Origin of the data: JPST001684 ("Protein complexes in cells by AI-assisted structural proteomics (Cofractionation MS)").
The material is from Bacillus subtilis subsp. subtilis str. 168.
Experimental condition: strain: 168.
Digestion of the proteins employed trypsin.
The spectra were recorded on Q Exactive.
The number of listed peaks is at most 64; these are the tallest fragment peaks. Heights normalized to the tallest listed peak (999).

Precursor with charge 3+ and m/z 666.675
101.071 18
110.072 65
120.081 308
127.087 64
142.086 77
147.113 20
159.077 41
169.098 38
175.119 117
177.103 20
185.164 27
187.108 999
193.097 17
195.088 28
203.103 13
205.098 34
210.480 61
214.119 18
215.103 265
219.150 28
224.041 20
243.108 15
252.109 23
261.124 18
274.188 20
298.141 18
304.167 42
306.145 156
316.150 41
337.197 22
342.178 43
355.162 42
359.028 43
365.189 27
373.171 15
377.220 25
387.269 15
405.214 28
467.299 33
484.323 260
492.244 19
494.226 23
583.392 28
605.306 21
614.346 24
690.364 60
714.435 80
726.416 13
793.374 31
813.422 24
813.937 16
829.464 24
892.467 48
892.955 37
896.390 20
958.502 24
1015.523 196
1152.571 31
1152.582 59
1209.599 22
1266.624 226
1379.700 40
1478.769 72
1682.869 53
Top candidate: no peptide assigned
Observed mass: 1997.003 Da